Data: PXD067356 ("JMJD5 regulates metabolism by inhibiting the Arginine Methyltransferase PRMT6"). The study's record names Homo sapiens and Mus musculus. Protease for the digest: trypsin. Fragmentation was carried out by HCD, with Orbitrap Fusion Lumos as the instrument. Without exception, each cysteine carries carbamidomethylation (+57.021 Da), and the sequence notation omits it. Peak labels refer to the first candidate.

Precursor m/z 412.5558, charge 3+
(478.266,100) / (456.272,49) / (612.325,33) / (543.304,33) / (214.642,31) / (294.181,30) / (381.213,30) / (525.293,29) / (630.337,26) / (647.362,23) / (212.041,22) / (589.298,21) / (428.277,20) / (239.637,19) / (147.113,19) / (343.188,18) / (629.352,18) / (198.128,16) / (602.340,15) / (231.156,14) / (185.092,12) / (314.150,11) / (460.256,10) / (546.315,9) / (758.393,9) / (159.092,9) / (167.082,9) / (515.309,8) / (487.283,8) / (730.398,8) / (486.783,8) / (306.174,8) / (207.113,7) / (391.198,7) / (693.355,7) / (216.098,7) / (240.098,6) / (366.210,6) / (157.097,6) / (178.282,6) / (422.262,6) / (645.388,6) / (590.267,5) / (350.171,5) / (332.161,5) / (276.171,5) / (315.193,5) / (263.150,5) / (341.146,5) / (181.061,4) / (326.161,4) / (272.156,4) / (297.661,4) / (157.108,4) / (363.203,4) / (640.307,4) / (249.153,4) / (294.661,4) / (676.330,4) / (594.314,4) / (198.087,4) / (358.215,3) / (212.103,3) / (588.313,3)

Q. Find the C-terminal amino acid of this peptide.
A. K = lysine.

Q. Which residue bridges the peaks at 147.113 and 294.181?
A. Observed 147.068, residue mass 147.068, matched to phenylalanine (F).

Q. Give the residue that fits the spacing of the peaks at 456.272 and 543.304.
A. The interval measures 87.032 and matches serine (S), residue mass 87.032.

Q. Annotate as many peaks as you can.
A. 147.113 [y1+ +K] | 294.181 [y2+ +F] | 381.213 [y3+ +S] | 478.266 [y4+ +P] | 239.637 [y4++] | 693.355 [y6+ +SQ] | 343.188 [b2+ +RW] | 456.272 [b3+ +L] | 543.304 [b4+ +S] | 272.156 [b4++] | 630.337 [b5+ +S] | 758.393 [b6+ +Q] | 276.171 [y2-H2O+] | 363.203 [y3-H2O+] | 460.256 [y4-H2O+] | 588.313 [y5-H2O+] | 589.298 [y5-NH3+] | 294.661 [y5-H2O++] | 676.330 [y6-NH3+] | 326.161 [b2-NH3+] | 525.293 [b4-H2O+] | 263.150 [b4-H2O++] | 612.325 [b5-H2O+] | 315.193 [a2+] | 428.277 [a3+] | 515.309 [a4+] | 602.340 [a5+] | 730.398 [a6+] | 157.097 [int PS-CO] | 167.082 [int PS-H2O] | 185.092 [int PS] | 198.087 [int SQ-H2O] | 216.098 [int SQ] | 314.150 [int PSF-H2O] | 332.161 [int PSF] | 159.092 [immonium W]

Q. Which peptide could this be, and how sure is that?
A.
#1 RWLSSQPSFK (99%)

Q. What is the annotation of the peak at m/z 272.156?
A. Assignment for m/z 272.156: b4++, i.e. the first 4 residues (RWLS), charge 2+.

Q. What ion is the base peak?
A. m/z 478.266 is identified as y4+, representing the last 4 residues (PSFK), charge 1+.

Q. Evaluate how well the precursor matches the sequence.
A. Calculated m/z: 412.5559; error: -0.2 ppm.